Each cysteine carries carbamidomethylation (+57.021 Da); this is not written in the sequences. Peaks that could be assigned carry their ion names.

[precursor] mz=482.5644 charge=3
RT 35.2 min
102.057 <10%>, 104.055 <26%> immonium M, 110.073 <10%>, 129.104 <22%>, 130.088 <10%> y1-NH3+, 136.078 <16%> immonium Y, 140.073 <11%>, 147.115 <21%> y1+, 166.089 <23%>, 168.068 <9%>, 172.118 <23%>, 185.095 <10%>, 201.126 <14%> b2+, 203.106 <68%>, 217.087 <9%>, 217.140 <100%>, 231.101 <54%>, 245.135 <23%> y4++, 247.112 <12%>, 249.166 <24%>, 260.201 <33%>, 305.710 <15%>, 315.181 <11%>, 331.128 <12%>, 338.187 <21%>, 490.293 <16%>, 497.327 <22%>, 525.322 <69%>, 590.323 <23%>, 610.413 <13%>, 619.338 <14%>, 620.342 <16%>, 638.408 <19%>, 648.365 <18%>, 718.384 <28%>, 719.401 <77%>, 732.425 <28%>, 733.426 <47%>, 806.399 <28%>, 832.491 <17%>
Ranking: {"VTM(ox)YFSPDDLNK": 0.90}
Chemical formula: C64H96N14O22S
Measured neutral mass: 1444.671 Da

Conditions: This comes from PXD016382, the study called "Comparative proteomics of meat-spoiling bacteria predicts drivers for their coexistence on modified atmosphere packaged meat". The sample: material: bacterial cells; medium: meat simulation medium; time: exponential growth phase. The peptides come from proteins digested with trypsin. Tandem mass spectra were obtained on Q Exactive HF-X by means of HCD fragmentation.